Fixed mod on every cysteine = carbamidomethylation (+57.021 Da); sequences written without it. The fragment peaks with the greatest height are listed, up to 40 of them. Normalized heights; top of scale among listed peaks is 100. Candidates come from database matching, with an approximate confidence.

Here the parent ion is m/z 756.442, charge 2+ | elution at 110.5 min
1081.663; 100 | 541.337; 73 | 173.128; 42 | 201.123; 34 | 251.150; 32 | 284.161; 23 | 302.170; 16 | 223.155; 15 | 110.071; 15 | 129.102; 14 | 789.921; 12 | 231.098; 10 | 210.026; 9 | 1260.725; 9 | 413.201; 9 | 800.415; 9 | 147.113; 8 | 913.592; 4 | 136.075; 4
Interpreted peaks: 147.113 [y1]; 1081.663 [y12]; 541.337 [y12^2]; 201.123 [b2]; 302.170 [b3]; 129.102 [y1-H2O]; 284.161 [b3-H2O]; 413.201 [b4-H2O]; 173.128 [a2]; 231.098 [internal-TE]
Sequence: SITEPAGALGVAGIKK
Match confidence: 90%
Chemical formula: C67H118N18O21; Calculated mass: 1510.8719 Da; Backbone bonds with an ion: 4 of 15; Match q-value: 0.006; Source protein: L-threonine dehydratase (ilvA-II, Q88CN1); Position in protein: 273-288; Protein's organism: Pseudomonas putida

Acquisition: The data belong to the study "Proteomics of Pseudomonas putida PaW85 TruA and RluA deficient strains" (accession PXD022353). Organism of origin: Pseudomonas putida KT2440. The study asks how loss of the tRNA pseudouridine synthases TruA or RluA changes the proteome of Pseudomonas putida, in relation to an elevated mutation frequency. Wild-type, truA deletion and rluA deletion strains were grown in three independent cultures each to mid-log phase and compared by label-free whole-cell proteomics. Sample conditions: strain: PaW85 (KT2440 isogenic); material: whole cells; genotype: wild type; medium: M9 glucose + casamino acids; time: mid-log phase. The digest was prepared with trypsin. Spectra from LTQ Orbitrap XL.